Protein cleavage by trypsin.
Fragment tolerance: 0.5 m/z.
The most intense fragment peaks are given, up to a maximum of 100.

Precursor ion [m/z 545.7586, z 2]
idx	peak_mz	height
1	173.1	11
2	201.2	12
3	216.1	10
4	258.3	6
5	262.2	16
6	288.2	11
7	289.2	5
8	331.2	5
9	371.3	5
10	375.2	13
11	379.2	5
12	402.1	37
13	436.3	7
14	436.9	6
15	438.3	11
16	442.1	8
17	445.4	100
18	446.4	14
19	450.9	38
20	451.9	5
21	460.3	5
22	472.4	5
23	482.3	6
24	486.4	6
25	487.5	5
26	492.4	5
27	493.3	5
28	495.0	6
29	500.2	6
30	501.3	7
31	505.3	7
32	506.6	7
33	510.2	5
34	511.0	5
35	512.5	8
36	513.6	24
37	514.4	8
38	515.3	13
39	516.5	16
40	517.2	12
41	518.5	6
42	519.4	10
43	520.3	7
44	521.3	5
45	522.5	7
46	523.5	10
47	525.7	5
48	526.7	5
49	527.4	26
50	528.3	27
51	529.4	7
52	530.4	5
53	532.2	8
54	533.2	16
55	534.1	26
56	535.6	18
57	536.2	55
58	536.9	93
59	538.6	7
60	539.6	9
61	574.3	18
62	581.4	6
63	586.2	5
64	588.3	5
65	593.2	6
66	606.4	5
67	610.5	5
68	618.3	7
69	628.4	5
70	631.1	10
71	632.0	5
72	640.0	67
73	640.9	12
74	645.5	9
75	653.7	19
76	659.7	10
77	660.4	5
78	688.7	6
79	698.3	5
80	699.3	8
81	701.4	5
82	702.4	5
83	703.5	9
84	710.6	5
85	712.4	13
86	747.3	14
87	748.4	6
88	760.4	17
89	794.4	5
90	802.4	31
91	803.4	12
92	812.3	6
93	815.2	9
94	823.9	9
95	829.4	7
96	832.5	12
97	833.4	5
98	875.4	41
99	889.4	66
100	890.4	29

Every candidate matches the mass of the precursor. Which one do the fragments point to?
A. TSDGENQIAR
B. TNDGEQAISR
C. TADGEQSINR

B, peptide TNDGEQAISR. Count of matched b and y ions: 3 for A, 14 for B and 7 for C.

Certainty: high
What each peak is:
| m/z | ion |
|---|---|
| 536.9 | precursor-H2O++ |
| 875.4 | y8 |
| 574.3 | y5 |
| 760.4 | y7 |
| 262.2 | y2 |
| 375.2 | y3 |
| 517.2 | b5 |
| 438.3 | y8++ |
| 216.1 | b2 |
| 703.5 | y6 |
| 699.3 | b7-NH3 |
| 829.4 | b8 |
| 812.3 | b8-NH3 |
| 500.2 | b5-NH3 |
| 331.2 | b3 |
| 698.3 | b7-H2O |